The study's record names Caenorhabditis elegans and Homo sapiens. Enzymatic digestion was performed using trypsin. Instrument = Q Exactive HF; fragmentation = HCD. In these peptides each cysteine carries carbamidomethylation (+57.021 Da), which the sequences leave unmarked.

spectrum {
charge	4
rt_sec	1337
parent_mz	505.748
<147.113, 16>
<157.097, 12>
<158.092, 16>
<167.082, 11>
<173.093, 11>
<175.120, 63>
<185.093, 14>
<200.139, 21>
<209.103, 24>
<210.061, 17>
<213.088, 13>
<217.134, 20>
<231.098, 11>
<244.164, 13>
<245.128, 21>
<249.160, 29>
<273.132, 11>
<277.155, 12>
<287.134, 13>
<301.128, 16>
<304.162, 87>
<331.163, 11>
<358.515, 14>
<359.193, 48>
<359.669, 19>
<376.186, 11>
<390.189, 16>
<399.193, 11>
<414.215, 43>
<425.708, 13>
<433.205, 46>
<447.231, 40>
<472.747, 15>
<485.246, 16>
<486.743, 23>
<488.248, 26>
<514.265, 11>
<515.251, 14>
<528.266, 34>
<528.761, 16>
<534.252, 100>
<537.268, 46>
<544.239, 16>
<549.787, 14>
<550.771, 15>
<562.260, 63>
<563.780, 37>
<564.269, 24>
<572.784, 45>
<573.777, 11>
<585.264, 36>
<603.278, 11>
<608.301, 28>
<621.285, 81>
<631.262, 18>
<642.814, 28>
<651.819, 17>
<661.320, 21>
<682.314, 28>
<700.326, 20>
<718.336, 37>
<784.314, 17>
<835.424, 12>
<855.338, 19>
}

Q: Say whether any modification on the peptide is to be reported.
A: No, none.

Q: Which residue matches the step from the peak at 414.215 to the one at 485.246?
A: A difference of 71.031 is observed; it matches alanine (A), residue mass 71.037.

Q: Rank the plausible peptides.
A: IYHAHVNHTAASPSTEER
Certainty: almost certain

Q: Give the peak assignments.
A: 157.097: int(SP-CO), 158.092: y1-NH3+, 167.082: int(SP-H2O), 173.093: int(TA), 175.120: y1+, 185.093: int(SP), 209.103: int(HA), 213.088: int(TE-H2O), 231.098: int(TE), 249.160: a2+, 277.155: b2+, 287.134: y2-NH3+, 301.128: int(YH), 304.162: y2+, 331.163: int(TAAS), 358.515: b9+++, 359.669: y6++, 414.215: b3+, 433.205: y3+, 485.246: b4+, 486.743: b8++, 528.266: b9-H2O++, 528.761: b9-NH3++, 534.252: y4+, 537.268: b9++, 563.780: b10-H2O++, 564.269: b10-NH3++, 572.784: b10++, 603.278: y5-H2O+, 608.301: b11++, 621.285: y5+, 642.814: b12-H2O++, 651.819: b12++, 700.326: y6-H2O+, 718.336: y6+, 835.424: b7+

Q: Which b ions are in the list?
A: b2, b3, b4, b7, b8, b9, b10, b11 and b12.

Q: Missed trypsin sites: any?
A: None present.